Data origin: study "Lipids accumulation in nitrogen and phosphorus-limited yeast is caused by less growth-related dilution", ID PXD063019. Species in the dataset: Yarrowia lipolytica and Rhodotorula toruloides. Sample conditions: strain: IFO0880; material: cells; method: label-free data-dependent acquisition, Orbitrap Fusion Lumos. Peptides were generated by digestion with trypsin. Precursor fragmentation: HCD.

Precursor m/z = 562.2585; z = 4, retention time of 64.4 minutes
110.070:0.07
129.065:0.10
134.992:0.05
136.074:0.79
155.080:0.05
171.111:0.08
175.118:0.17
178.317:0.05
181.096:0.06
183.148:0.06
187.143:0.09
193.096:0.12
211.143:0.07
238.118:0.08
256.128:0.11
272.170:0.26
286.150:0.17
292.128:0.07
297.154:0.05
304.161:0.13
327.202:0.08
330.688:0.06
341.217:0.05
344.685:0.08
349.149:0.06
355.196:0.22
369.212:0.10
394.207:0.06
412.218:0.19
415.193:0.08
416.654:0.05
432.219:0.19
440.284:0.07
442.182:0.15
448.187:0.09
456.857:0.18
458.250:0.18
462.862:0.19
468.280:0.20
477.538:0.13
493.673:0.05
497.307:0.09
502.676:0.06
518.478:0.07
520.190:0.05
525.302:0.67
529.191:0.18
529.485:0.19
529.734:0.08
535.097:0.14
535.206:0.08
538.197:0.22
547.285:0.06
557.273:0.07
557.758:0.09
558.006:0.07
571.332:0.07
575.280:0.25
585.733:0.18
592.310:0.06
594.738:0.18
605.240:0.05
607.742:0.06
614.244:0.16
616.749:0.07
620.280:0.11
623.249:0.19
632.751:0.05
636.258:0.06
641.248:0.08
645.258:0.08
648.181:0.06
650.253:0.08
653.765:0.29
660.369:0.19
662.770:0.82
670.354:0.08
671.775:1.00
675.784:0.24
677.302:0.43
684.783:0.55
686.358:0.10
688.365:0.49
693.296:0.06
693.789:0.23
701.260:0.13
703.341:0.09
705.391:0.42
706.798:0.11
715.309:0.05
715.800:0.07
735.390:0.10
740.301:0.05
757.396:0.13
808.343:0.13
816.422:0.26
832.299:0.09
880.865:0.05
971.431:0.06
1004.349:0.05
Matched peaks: 175.12 (y1), 304.16 (y2), 432.22 (y3), 620.28 (y5), 677.30 (y6), 808.34 (y7), 616.75 (y11(2+)), 715.80 (y13(2+)), 211.14 (b2), 369.21 (b4), 468.28 (b5), 525.30 (b6), 688.37 (b7), 816.42 (b8), 286.15 (y2-H2O), 415.19 (y3-NH3), 607.74 (y11-H2O(2+)), 706.80 (y13-H2O(2+)), 880.87 (y16-H2O(2+)), 670.35 (b7-H2O), 183.15 (a2), 341.22 (a4), 440.28 (a5), 497.31 (a6), 660.37 (a7), 557.76 (prec-H2O(4+)), 558.01 (prec-NH3(4+)), 238.12 (PSA-H2O internal), 256.13 (PSA internal), 349.15 (GYQ internal), 355.20 (PSAV internal), 412.22 (PSAVG internal), 575.28 (PSAVGY internal), 136.07 (Imm-Y)
Best hit: IPSAVGYQPTLATDMGGMQER with an aluminium ion in place of three protons (+23.958 Da); the site is not settled
Match probability: 0.90
Precursor neutral mass: 2245.005 Da